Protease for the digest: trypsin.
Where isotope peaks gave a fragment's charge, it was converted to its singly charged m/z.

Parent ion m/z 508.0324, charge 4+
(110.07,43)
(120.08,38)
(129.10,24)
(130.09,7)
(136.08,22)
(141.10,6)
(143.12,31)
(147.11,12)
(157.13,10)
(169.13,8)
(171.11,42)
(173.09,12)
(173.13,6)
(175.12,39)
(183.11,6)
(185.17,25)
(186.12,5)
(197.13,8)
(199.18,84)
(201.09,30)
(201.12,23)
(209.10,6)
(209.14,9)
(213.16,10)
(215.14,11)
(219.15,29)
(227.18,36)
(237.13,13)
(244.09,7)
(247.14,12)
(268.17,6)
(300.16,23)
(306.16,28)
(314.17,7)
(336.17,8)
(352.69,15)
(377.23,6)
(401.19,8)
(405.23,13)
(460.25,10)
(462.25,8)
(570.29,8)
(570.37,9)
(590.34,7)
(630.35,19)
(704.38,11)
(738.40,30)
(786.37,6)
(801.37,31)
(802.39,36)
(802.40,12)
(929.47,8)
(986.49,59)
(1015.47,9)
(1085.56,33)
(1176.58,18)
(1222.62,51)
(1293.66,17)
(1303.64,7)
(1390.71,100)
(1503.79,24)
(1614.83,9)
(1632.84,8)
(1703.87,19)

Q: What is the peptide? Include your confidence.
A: LLVAELPAHVGKPDEAVDR 99%

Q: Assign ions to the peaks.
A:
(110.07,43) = imm. H
(120.08,38) = ?
(129.10,24) = ?
(130.09,7) = ?
(136.08,22) = ?
(141.10,6) = ?
(143.12,31) = internal VA-CO
(147.11,12) = ?
(157.13,10) = ?
(169.13,8) = ?
(171.11,42) = internal VA
(173.09,12) = internal AE-CO
(173.13,6) = ?
(175.12,39) = y1
(183.11,6) = ?
(185.17,25) = internal LV-CO
(186.12,5) = internal GK
(197.13,8) = ?
(199.18,84) = a2
(201.09,30) = internal AE
(201.12,23) = ?
(209.10,6) = internal AH
(209.14,9) = internal HV-CO
(213.16,10) = internal LV
(215.14,11) = ?
(219.15,29) = ?
(227.18,36) = b2
(237.13,13) = internal HV
(244.09,7) = ?
(247.14,12) = ?
(268.17,6) = ?
(300.16,23) = internal VAE
(306.16,28) = internal PAH
(314.17,7) = internal AEL
(336.17,8) = ?
(352.69,15) = ?
(377.23,6) = ?
(401.19,8) = y7^2
(405.23,13) = internal PAHV
(460.25,10) = y4
(462.25,8) = internal PAHVG
(570.29,8) = ?
(570.37,9) = ?
(590.34,7) = ?
(630.35,19) = ?
(704.38,11) = ?
(738.40,30) = ?
(786.37,6) = ?
(801.37,31) = y7
(802.39,36) = ?
(802.40,12) = ?
(929.47,8) = y8
(986.49,59) = y9
(1015.47,9) = ?
(1085.56,33) = y10
(1176.58,18) = ?
(1222.62,51) = y11
(1293.66,17) = y12
(1303.64,7) = ?
(1390.71,100) = y13
(1503.79,24) = y14
(1614.83,9) = y15-H2O
(1632.84,8) = y15
(1703.87,19) = y16

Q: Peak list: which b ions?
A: b2.

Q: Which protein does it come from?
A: SFRICE_006917 (SFRICE_006917, A0A2H1V0P3, Spodoptera frugiperda), residues 320 to 338 (not unique: other genes encoding it, 1).

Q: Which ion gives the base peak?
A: At m/z 1390.71 the ion is y13, which denotes the last 13 residues (PAHVGKPDEAVDR), charge 1+.